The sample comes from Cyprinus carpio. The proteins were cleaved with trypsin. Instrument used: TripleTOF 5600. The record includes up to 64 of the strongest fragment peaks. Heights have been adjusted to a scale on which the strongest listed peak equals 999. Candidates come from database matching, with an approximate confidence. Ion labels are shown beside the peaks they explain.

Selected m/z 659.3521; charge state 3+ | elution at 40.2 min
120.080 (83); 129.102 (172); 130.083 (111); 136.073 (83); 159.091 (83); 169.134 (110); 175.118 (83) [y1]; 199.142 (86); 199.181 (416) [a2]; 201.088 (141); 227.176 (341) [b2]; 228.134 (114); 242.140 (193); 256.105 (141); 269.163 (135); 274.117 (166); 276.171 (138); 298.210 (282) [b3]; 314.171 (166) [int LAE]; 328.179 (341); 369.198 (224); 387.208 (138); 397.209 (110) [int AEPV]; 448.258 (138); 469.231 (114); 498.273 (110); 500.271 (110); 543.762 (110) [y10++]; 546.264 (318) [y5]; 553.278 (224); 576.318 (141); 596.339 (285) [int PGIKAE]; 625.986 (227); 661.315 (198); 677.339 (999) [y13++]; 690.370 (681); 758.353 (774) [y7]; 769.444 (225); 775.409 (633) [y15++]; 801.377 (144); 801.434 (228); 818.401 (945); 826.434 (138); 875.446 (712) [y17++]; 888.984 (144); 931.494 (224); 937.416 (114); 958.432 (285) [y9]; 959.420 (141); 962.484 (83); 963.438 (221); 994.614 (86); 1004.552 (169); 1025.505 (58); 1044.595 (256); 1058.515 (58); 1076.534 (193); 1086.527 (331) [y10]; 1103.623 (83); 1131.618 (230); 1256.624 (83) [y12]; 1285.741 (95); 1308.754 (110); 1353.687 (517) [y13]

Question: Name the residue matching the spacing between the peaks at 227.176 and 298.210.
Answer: Difference 71.034, in line with alanine (A) (residue mass 71.037).

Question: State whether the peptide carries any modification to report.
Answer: The answer is no.

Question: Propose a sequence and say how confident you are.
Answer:
* LLAEPVPGIKAEPDEGNAR, probability 99%

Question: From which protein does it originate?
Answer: Ubiquitin-conjugating enzyme E2 N (ube2na, A0A8C1R1I9), residues 21 to 39 (not unique: other genes encoding it, 6).